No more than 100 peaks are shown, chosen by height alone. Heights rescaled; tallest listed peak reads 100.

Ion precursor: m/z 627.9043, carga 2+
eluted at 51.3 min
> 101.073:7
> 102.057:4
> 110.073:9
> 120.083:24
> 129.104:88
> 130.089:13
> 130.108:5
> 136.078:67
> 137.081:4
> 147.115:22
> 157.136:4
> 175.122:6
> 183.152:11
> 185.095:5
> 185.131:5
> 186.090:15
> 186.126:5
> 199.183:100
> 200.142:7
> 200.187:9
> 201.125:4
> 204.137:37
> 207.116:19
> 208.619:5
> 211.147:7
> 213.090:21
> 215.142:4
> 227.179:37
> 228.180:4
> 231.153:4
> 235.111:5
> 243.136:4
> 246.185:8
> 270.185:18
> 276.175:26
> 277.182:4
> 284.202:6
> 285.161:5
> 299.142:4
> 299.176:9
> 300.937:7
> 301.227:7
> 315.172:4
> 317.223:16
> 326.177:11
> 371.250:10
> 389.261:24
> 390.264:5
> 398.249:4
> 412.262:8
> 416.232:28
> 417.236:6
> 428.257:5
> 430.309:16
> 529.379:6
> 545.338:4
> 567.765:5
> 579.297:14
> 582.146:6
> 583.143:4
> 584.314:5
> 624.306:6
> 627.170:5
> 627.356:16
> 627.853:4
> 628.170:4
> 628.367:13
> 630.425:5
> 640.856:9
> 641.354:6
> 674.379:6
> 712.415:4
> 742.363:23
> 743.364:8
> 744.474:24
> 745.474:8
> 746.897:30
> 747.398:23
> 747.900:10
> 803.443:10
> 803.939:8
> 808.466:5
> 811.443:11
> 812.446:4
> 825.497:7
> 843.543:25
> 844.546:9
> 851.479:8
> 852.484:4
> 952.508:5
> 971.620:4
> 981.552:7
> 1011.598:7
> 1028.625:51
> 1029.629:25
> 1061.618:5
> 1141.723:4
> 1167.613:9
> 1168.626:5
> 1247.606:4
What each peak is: 147.115 is y1 +K, 204.137 is y2 +G, 317.223 is y3 +I, 430.309 is y4 +L, 529.379 is y5 +V, 630.425 is y6 +T, 744.474 is y7 +N, 843.543 is y8 +V, 1028.625 is y10 +GQ, 227.179 is b2 +LL, 284.202 is b3 +G, 412.262 is b4 +Q, 825.497 is b8, 129.104 is y1-H2O, 130.089 is y1-NH3, 186.126 is y2-H2O, 1011.598 is y10-NH3, 808.466 is b8-NH3, 199.183 is a2, 285.161 is internal GQV, 299.176 is internal LGQ, 315.172 is internal VNT, 398.249 is internal LGQV, 428.257 is internal NTVL, 101.073 is immonium Q, 130.108 is y1-H2O+i, 200.187 is a2+i, 228.180 is b2+i, 745.474 is y7+i, 844.546 is y8+i, 1029.629 is y10+i
Sequence: LLGQVNTVLIGK
Assignment confidence: 0.99
Alternatives: nothing close
PTMs: none
Elemental formula: C57H103N15O16
Mass error: +18.6 ppm
Explained intensity: 46%
Bond coverage: 10 of 11
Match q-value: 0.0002
Observed mass: 1253.794 Da
Residues the ladder does not order: none
Further peaks fit a co-eluting peptide: FKLPDIGEGIHEGEIVK, charge 3, m/z 627.69; its peaks: 246.185 is y2, 276.175 is b2, 389.261 is b3, 545.338 is y5, 674.379 is y6, 811.443 is y7, 981.552 is y9, 1167.613 is y11

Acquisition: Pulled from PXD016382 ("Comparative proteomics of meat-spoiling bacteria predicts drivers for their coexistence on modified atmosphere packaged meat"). Conditions of this sample: material: bacterial cells; medium: meat simulation medium; time: exponential growth phase. Digestion enzyme: trypsin. For these measurements the instrument was Q Exactive HF-X and fragmentation was done by HCD.